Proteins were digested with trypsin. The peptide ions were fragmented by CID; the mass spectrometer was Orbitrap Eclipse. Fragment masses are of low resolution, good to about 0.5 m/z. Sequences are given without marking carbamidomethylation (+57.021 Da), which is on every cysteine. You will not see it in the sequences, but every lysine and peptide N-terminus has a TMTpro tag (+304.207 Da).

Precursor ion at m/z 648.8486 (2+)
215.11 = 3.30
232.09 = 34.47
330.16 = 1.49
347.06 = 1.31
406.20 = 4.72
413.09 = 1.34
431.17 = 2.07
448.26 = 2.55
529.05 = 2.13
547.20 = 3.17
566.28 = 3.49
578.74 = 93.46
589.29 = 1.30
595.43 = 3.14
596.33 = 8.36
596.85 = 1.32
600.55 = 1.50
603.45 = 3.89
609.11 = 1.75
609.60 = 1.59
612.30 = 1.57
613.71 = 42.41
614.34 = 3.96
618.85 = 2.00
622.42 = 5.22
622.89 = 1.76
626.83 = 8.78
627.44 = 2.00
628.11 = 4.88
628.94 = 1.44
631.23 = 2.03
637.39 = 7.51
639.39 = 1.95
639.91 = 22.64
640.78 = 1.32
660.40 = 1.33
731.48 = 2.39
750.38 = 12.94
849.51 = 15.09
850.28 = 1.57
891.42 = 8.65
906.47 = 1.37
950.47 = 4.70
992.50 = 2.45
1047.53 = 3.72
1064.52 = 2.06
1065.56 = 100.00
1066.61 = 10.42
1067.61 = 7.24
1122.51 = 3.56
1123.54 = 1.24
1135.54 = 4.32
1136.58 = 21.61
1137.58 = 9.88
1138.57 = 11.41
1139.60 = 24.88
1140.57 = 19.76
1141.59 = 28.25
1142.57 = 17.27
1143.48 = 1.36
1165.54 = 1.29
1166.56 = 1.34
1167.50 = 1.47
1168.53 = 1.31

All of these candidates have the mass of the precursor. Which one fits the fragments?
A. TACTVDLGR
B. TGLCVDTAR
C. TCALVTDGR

C, that is, TCALVTDGR. The counts of b and y ions that match are 7 for A, 6 for B and 15 for C.

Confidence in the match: 0.99
Peaks accounted for: 1065.56 [b7]; 232.09 [y2]; 639.91 [precursor-H2O++]; 849.51 [b5]; 750.38 [b4]; 1066.61 [b7 iso1]; 891.42 [y8]; 637.39 [b3]; 406.20 [b1]; 950.47 [b6]; 1047.53 [b7-H2O]; 1122.51 [b8]; 566.28 [b2]; 215.11 [y2-NH3]; 547.20 [y5]; 448.26 [y4]; 731.48 [y7]; 431.17 [y4-NH3]; 1123.54 [b8 iso1]